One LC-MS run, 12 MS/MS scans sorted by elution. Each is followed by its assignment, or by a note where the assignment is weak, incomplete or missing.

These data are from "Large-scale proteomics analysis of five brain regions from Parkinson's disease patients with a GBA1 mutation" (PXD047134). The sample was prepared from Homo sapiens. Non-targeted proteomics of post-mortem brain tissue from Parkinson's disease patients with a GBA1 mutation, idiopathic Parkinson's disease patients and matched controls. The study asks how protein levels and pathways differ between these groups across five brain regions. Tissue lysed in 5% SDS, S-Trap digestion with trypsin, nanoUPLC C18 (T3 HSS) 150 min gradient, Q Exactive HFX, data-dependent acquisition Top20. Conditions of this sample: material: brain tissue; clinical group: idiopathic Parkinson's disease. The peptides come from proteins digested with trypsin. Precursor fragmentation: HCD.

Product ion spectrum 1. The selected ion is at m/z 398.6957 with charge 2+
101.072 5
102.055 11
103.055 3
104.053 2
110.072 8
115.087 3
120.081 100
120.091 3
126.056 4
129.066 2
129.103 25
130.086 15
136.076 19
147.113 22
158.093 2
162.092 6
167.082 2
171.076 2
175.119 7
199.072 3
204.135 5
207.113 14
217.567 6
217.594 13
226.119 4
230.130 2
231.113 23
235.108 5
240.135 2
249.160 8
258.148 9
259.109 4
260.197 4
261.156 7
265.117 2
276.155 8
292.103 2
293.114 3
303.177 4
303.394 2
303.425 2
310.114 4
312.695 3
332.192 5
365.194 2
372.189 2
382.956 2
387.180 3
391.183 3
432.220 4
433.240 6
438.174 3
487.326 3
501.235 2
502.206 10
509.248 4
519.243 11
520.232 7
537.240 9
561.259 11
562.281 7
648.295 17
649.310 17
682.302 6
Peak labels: 147.113 -> y1+ +K, 204.135 -> y2+ +G, 332.192 -> y4+ +GA, 433.240 -> y5+ +T, 562.281 -> y6+ +E, 649.310 -> y7+ +S, 235.108 -> b2+ +FS, 129.103 -> y1-H2O+, 130.086 -> y1-NH3+, 258.148 -> y3-NH3+, 207.113 -> a2+, 102.055 -> immonium E, 120.081 -> immonium F
Match: FSETGAGK
Probability: 99%

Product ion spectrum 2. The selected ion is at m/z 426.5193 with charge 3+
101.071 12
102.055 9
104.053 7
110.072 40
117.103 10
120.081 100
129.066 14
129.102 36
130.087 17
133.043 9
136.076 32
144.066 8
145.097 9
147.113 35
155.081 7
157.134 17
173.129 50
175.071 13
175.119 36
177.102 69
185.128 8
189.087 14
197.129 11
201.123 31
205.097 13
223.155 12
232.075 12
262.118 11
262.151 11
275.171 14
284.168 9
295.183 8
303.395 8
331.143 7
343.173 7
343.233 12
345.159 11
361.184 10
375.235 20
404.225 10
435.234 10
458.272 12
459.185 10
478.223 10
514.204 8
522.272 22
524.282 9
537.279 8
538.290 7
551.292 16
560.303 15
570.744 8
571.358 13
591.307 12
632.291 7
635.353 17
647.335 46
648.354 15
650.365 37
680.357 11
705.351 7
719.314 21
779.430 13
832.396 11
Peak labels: none made
Match: unassigned

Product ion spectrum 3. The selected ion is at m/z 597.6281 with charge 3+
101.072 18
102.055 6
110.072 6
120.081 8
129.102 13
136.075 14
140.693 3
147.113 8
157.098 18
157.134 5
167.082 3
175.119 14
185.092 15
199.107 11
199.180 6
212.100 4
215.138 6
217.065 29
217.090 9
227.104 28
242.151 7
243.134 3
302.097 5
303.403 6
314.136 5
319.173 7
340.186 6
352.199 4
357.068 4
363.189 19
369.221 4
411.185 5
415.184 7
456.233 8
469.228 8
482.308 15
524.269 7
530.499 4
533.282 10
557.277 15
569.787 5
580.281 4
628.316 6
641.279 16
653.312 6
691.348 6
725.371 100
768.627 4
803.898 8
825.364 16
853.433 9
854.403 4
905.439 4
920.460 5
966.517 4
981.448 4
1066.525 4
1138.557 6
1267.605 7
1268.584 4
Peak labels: 175.119 -> y1+ +R, 319.173 -> y3+ +GS, 456.233 -> y4+ +H, 557.277 -> y5+ +T, 628.316 -> y6+ +A, 725.371 -> y7+ +P, 363.189 -> y7++, 853.433 -> y8+ +Q, 966.517 -> y9+ +L, 1138.557 -> y11+ +GD, 569.787 -> y11++, 1267.605 -> y12+ +E, 803.898 -> y15++ +PEI, 185.092 -> b2+ +PS, 411.185 -> b4+ +PE, 524.269 -> b5+ +I, 653.312 -> b6+ +E, 825.364 -> b8+ +GD, 1066.525 -> b10+ +LQ, 167.082 -> b2-H2O+, 157.098 -> a2+, 199.107 -> internal PE-CO, 215.138 -> internal EI-CO, 227.104 -> internal PE, 242.151 -> internal LQ, 243.134 -> internal EI, 302.097 -> internal EGD, 314.136 -> internal SPE, 340.186 -> internal PEI, 415.184 -> internal IEGD, 469.228 -> internal PEIE, 641.279 -> internal PEIEGD, 101.072 -> immonium Q, 102.055 -> immonium E, 110.072 -> immonium H
Match: PSPEIEGDLQPATHGSR
Probability: 99%

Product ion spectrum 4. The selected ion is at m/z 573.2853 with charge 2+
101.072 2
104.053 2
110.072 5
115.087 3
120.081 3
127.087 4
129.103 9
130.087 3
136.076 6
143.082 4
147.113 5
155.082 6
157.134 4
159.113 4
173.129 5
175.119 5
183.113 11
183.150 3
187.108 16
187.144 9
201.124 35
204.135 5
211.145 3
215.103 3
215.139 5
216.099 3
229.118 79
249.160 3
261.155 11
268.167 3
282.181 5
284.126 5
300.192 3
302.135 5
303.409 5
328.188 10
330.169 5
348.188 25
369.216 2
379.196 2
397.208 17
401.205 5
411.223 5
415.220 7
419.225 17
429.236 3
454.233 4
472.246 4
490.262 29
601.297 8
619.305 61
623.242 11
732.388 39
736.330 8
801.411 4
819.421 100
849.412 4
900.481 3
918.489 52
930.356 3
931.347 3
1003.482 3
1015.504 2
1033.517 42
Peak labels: 175.119 -> y1+ +R, 623.242 -> y5+, 736.330 -> y6+ +L, 849.412 -> y7+ +L, 1003.482 -> y9+ +GP, 143.082 -> b2+ +AA, 115.087 -> a2+
Match: AAGPLLTDECR
Probability: 50%

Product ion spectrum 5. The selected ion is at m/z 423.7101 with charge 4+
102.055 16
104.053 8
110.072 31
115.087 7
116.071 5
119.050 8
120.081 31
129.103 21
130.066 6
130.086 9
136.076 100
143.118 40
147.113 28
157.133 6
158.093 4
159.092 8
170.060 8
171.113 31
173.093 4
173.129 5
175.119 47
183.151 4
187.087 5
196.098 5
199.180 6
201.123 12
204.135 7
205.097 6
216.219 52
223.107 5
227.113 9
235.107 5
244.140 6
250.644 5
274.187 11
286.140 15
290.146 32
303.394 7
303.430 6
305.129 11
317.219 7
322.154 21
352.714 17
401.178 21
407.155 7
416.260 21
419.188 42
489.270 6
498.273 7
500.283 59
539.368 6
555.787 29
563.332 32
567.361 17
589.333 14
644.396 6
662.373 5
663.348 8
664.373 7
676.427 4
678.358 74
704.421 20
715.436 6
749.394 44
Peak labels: 175.119 -> y1+ +R, 290.146 -> y2+ +D, 419.188 -> y3+ +E, 244.140 -> b2+ +SR, 567.361 -> b5+ +PII, 704.421 -> b6+ +H, 352.714 -> b6++, 498.273 -> b9++ +FGS, 555.787 -> b10++ +D, 158.093 -> y1-NH3+, 401.178 -> y3-H2O+, 227.113 -> b2-NH3+, 489.270 -> b9-H2O++, 539.368 -> a5+, 676.427 -> a6+, 407.155 -> internal FGSD, 102.055 -> immonium E, 110.072 -> immonium H, 120.081 -> immonium F, 136.076 -> immonium Y
Match: SRPIIHFGSDYEDR
Probability: 99%

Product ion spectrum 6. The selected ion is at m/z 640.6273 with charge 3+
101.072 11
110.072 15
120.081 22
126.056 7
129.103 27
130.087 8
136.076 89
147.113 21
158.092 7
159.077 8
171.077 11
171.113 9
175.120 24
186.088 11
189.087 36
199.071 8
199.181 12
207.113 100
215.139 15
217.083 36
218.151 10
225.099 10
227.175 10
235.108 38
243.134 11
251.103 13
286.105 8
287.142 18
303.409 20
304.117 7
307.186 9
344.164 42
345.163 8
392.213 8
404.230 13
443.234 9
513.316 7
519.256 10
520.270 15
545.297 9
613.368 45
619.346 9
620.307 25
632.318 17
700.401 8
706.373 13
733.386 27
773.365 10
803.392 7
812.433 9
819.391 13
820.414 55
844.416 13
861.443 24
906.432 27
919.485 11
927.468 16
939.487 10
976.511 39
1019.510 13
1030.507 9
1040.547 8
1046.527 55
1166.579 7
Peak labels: 175.120 -> y1+ +R, 819.391 -> y8+, 906.432 -> y9+ +S, 1019.510 -> y10+ +L, 1166.579 -> y11+ +F, 773.365 -> y14++ +YES, 217.083 -> b2+ +SE, 304.117 -> b3+ +S, 158.092 -> y1-NH3+, 199.071 -> b2-H2O+, 286.105 -> b3-H2O+, 189.087 -> a2+, 120.081 -> immonium F, 136.076 -> immonium Y
Match: SESAYESFLSADDKASGR
Probability: 90%

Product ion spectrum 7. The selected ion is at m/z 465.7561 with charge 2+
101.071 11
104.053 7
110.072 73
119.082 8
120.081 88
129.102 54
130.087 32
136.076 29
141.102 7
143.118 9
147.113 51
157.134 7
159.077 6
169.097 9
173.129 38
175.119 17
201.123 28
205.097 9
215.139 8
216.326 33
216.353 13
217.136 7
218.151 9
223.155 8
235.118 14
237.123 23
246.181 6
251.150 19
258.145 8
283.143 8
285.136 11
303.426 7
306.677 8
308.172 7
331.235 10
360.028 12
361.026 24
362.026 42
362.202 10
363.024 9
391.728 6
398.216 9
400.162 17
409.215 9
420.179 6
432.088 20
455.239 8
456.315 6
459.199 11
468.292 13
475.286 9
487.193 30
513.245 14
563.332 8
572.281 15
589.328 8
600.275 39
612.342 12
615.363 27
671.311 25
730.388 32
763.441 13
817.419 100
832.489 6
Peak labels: 147.113 -> y1+ +K, 218.151 -> y2+ +A, 331.235 -> y3+ +L, 468.292 -> y4+ +H, 615.363 -> y5+ +F, 730.388 -> y6+ +D, 817.419 -> y7+ +S, 409.215 -> y7++, 201.123 -> b2+ +IS, 600.275 -> b5+ +DFH, 129.102 -> y1-H2O+, 130.087 -> y1-NH3+, 173.129 -> a2+, 572.281 -> a5+, 223.155 -> internal HL-CO, 251.150 -> internal HL, 285.136 -> internal FH, 398.216 -> internal FHL, 400.162 -> internal DFH, 487.193 -> internal SDFH, 513.245 -> internal DFHL, 110.072 -> immonium H, 120.081 -> immonium F
Match: ISDFHLAK
Probability: 99%

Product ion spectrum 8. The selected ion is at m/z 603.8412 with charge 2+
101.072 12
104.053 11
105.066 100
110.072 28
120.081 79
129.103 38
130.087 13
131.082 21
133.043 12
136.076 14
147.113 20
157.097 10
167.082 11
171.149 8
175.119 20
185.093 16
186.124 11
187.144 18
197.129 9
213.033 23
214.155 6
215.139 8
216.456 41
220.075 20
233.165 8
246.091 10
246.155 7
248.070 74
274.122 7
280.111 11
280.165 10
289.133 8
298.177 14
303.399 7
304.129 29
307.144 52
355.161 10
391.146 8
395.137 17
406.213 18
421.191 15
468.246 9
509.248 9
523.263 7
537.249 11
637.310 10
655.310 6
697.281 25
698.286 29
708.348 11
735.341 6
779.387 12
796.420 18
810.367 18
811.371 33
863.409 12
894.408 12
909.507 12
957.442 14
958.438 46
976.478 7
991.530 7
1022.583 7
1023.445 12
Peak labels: 147.113 -> y1+ +K, 468.246 -> y4+ +SAY, 796.420 -> y8+, 909.507 -> y9+ +L, 1022.583 -> y10+ +L, 185.093 -> b2+ +PS, 298.177 -> b3+ +L, 129.103 -> y1-H2O+, 130.087 -> y1-NH3+, 779.387 -> y8-NH3+, 167.082 -> b2-H2O+, 280.165 -> b3-H2O+, 157.097 -> a2+, 136.076 -> immonium Y
Match: PSLLGGTISAYK
Probability: 90%

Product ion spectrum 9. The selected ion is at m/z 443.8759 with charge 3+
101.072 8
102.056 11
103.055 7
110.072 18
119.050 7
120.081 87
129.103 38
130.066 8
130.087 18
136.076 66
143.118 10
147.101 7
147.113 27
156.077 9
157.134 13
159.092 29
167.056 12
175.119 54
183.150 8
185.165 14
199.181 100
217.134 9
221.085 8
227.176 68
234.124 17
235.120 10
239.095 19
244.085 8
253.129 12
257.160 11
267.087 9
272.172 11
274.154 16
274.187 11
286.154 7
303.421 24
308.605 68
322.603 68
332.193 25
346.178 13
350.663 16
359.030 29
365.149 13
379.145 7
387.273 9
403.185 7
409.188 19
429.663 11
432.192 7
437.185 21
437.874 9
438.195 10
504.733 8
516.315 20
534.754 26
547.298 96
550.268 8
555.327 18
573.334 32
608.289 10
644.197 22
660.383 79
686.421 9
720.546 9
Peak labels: 175.119 -> y1+ +R, 274.187 -> y2+ +V, 387.273 -> y3+ +L, 573.334 -> y5+ +EG, 686.421 -> y6+ +L, 534.754 -> y10++, 608.289 -> y11++ +F, 644.197 -> b6+, 257.160 -> y2-NH3+, 555.327 -> y5-H2O+, 234.124 -> a2+, 437.874 -> precursor-H2O+++, 102.056 -> immonium E, 120.081 -> immonium F
Match: NFSGAELEGLVR and a calcium ion in place of two protons (+37.947 Da), position not fixed by the fragments
Probability: 90%

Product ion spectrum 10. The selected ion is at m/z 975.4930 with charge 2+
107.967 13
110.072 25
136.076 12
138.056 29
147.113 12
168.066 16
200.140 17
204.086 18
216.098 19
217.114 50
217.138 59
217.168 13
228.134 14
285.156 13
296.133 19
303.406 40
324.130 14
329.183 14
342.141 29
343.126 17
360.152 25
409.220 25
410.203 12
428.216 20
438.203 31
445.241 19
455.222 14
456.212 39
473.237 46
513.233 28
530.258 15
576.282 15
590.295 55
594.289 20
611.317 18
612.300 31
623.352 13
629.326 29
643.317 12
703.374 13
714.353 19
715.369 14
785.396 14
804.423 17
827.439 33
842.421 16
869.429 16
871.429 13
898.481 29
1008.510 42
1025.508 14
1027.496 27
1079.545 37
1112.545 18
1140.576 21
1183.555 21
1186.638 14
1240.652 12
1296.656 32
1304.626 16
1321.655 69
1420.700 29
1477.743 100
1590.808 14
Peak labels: 590.295 -> y5+, 703.374 -> y6+ +L, 804.423 -> y7+ +T, 1008.510 -> y9+ +GF, 1079.545 -> y10+ +A, 1321.655 -> y12+ +NQ, 1477.743 -> y14+ +GV, 1590.808 -> y15+ +L, 360.152 -> b4+, 473.237 -> b5+ +L, 530.258 -> b6+ +G, 629.326 -> b7+ +V, 871.429 -> b9+ +NQ, 1304.626 -> y12-NH3+, 342.141 -> b4-H2O+, 343.126 -> b4-NH3+, 455.222 -> b5-H2O+, 456.212 -> b5-NH3+, 513.233 -> b6-NH3+, 611.317 -> b7-H2O+, 612.300 -> b7-NH3+, 445.241 -> a5+, 200.140 -> internal NL-CO, 216.098 -> internal TN, 228.134 -> internal NL, 285.156 -> internal NLG, 296.133 -> internal HSA, 329.183 -> internal TNL, 409.220 -> internal LHSA, 110.072 -> immonium H, 136.076 -> immonium Y
Match: GSTNLGVNQAGFTLHSAIY
Probability: 99%

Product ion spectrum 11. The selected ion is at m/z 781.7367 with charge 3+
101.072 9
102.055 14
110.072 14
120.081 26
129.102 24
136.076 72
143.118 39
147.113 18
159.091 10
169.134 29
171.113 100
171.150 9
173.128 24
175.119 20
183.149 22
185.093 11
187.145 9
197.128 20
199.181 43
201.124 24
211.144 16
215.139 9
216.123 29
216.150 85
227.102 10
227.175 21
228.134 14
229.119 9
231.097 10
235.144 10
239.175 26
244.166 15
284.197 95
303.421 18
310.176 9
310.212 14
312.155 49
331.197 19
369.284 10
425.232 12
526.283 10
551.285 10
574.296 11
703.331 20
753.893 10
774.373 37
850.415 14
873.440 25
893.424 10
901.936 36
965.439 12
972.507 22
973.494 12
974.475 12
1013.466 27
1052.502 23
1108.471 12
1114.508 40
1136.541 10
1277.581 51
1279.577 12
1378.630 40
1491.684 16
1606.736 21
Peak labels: 147.113 -> y1+ +K, 244.166 -> y2+ +P, 331.197 -> y3+ +S, 850.415 -> y8+, 1013.466 -> y9+ +Y, 1114.508 -> y10+ +T, 1277.581 -> y11+ +Y, 1378.630 -> y12+ +T, 1606.736 -> y14+ +DL, 901.936 -> y16++ +PV, 171.113 -> b2+ +VA, 284.197 -> b3+ +L, 873.440 -> b16++, 129.102 -> y1-H2O+, 893.424 -> y16-NH3++, 965.439 -> y18-NH3++, 143.118 -> a2+, 169.134 -> internal PV-CO, 185.093 -> internal SP, 187.145 -> internal LT-CO, 197.128 -> internal PV, 199.181 -> internal LI-CO, 201.124 -> internal DL-CO, 215.139 -> internal LT, 227.175 -> internal LI, 229.119 -> internal DL, 312.155 -> internal PVD, 110.072 -> immonium H, 136.076 -> immonium Y
Match: VALIGSPVDLTYTYDHLGD(-h2o)SPK
Probability: 55%
Other contenders: VALIGSPVDLTYTYD(-h2o)HLGDSPK (30%)

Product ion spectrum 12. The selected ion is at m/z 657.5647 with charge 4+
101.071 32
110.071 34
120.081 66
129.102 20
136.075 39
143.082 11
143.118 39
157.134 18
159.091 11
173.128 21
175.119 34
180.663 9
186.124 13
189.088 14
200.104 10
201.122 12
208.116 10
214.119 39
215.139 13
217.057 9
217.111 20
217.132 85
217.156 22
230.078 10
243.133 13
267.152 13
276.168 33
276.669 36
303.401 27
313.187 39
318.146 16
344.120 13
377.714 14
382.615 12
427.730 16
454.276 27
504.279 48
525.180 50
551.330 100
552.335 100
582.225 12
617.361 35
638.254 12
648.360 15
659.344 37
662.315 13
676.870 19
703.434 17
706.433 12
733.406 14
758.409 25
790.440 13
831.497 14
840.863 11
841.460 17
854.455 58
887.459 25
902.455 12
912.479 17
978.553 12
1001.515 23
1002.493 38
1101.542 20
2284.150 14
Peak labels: 175.119 -> y1+ +R, 504.279 -> y4+ +TVE, 617.361 -> y5+ +I, 377.714 -> y6++ +H, 841.460 -> y7+ +S, 912.479 -> y8+ +A, 676.870 -> y12++, 733.406 -> y13++ +L, 382.615 -> b6++, 525.180 -> b9++ +VAD, 638.254 -> b11++ +LL, 101.071 -> immonium Q, 110.071 -> immonium H
Match: SNHEEEVADLLAQIQASHITVER, carrying a calcium ion in place of two protons (+37.947 Da) at an undetermined site
Probability: 40%